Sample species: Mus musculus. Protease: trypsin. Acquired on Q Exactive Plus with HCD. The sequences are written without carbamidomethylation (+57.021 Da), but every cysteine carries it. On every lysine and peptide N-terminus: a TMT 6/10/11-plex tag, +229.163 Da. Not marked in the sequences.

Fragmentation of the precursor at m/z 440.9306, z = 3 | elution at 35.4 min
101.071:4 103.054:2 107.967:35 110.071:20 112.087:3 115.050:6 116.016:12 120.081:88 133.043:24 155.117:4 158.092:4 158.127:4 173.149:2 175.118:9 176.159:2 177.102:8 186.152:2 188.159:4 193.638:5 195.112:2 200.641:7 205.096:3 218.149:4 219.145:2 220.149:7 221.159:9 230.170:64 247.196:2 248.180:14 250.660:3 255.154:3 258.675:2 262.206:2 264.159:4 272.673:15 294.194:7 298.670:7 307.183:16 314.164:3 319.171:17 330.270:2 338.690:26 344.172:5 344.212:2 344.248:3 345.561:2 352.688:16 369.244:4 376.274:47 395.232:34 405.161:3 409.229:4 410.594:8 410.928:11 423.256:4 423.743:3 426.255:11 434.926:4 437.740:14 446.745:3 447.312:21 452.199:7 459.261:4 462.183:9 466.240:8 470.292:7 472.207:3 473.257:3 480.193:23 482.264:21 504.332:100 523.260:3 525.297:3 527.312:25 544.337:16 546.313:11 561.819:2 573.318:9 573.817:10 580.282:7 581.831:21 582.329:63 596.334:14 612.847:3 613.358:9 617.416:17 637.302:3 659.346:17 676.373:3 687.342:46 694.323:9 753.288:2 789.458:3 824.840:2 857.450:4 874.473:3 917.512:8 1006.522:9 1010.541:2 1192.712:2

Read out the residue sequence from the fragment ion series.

Precursor neutral mass is 1319.770 Da (m/z 440.9306, charge state 3+).

y series, C-terminal residue first, counted from water plus a proton (19.018):
y1 376.274: +357.256 = K(+229.16)
y2 447.312: +71.038 = A
y3 504.332: +57.020 = G
y4 617.416: +113.084 = L/I
Spacing between the final y ion and MH+: 703.36 = a stretch of undetermined residues

b series, read from the N-terminus, beginning at a proton (1.007):
b? 544.337: +543.330 = a stretch of undetermined residues
b? 874.473: +330.136 = a stretch of undetermined residues
MH+ minus water minus the last b ion: 428.29 = possibly A + K(+229.16) (order not shown)

The complement of y 617.416 lies 160.03 from b 544.337: C(+57.02)

From these steps alone: [gap 543.330]CLGAK. I and L are not distinguished.

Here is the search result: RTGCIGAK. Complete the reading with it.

543.330 Da is (+229.16)-RTG, whose residues add up to 543.333.
Its calculated mass is 1319.775 Da, and the precursor gives 1319.770.

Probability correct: 0.99
Fragment matches:
112.087,Imm-R-17
133.043,Imm-C(cam)
193.638,b1^2
230.170,whole tag
264.159,b3-17^2
272.673,b3^2
344.172,b4-17^2
352.688,b4^2
376.274,y1
409.229,b5^2
434.926,precursor-18^3
437.740,b6^2
447.312,y2
470.292,b2-17
473.257,b7^2
504.332,y3
527.312,b3-17
544.337,b3
617.416,y4
687.342,b4-17
857.450,b6-17
874.473,b6
917.512,y7-18